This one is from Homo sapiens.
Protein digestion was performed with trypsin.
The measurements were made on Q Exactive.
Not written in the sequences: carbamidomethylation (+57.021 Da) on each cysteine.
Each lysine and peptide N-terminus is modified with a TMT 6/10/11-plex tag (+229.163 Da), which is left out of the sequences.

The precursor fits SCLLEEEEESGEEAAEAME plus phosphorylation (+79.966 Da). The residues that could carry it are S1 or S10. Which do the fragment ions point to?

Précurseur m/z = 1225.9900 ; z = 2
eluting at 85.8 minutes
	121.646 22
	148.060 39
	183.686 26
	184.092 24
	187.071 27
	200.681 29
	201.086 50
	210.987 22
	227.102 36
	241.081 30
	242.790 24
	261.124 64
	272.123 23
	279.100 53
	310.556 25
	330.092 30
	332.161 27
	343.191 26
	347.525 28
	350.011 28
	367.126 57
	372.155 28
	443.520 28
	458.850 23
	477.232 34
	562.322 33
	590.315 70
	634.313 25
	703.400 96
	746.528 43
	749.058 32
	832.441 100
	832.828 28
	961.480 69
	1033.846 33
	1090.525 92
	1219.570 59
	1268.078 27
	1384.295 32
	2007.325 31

b4 at 703.400, b5 at 832.441 and b7 at 1090.525 will fit S10 but will not fit S1. It sits on S10: SCLLEEEEES[Phospho]GEEAAEAME.

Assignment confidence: secure, 99%
Assignments:
y1 148.06
y2 279.10
b2 477.23
b3 590.32
b4 703.40
b5 832.44
b6 961.48
b7 1090.53
b8 1219.57
a3 562.32
GE internal 187.07
EA internal 201.09
EAA internal 272.12